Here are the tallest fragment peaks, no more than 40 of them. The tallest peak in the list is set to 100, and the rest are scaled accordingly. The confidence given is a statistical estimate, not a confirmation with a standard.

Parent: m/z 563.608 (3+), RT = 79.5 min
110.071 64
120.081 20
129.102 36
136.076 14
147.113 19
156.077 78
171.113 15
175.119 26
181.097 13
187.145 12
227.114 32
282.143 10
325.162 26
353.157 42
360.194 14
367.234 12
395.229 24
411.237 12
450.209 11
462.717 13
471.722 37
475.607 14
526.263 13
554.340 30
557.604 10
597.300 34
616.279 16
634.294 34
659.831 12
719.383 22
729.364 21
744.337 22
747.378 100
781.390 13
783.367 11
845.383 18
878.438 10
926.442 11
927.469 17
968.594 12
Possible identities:
1. ASGHPPSLPTM[+15.9949]ADALAH	99%
Elemental formula: C72H113N21O24S
Calculated mass: 1687.7988 Da
Matched intensity: 73%
Source protein: Arf-GAP with coiled-coil, ANK repeat and PH domain-containing protein 1 (ACAP1, Q15027)
Location: 578-594
Organism: Homo sapiens
Stretches of unproven order: A1-H4, P6-S7, A14-L15
Ion assignments: imm. H at 110.071; y1 at 156.077; y2 at 227.114; int(PPS) at 282.143; a4 at 325.162; b4 at 353.157; int(PPSL) at 395.229; y4 at 411.237; b5 at 450.209; y9-H2O(2+) at 462.717; y9(2+) at 471.722; y5 at 526.263; parent-H2O(3+) at 557.604; y6 at 597.300; b7-H2O at 616.279; b7 at 634.294; y13-H2O(2+) at 659.831; a8 at 719.383; b8-H2O at 729.364; y7 at 744.337; b8 at 747.378; y8-CH4SO at 781.390; y8 at 845.383; y9-CH4SO at 878.438; b10-H2O at 927.469

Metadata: The sample analysed here came from Homo sapiens. Ions fragmented via HCD.